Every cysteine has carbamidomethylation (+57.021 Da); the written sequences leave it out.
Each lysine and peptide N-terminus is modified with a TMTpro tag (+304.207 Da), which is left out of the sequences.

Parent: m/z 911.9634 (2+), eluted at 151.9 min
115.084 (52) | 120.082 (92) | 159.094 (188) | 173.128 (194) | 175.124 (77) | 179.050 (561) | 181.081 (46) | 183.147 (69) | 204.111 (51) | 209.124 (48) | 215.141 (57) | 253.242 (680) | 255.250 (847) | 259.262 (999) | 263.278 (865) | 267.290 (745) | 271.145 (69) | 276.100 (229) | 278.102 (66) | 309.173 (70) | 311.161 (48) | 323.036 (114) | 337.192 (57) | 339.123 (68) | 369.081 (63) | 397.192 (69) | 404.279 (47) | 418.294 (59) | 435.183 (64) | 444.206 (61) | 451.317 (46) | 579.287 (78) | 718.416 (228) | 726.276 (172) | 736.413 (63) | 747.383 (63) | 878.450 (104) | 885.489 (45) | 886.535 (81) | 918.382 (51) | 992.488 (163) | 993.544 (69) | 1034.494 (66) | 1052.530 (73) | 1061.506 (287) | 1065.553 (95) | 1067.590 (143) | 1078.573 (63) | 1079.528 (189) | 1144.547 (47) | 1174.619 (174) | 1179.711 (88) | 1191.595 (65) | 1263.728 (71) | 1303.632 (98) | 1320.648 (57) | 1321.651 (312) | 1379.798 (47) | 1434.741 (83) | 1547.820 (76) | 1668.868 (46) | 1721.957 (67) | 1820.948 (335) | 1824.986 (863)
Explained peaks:
| m/z | ion |
|---|---|
| 159.094 | immonium W |
| 179.050 | y1 |
| 276.100 | y2 |
| 404.279 | b1 |
| 718.416 | b3 |
| 878.450 | b4 |
| 992.488 | b6 |
| 1061.506 | b7-H2O |
| 1079.528 | b7 |
| 1174.619 | b8-H2O |
| 1303.632 | b9-H2O |
| 1321.651 | b9 |
| 1434.741 | b10 |
| 1547.820 | b11 |
Proposed sequence: VWQCGGSLEIIPC [secure, 99%]
Mods: only the fixed ones | Monoisotopic mass: 1821.9078 Da | Matched intensity: 25% | Backbone bonds with an ion: 9 of 12 | Measured neutral mass: 1821.912 Da | Cleavage: one end was not made by the enzyme | Residues whose order the peaks leave open: W2-Q3, L8-E9

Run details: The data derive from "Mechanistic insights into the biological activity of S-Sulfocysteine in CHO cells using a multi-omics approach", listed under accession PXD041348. The sample originates from Cricetulus griseus. Sample details: run type: fraction series; strain: CHO-K1 GS; material: cells; extract: tryptic peptides, high pH reversed-phase fraction; fraction: fraction 3. Peptides were generated by digestion with trypsin. Instrument: timsTOF Pro.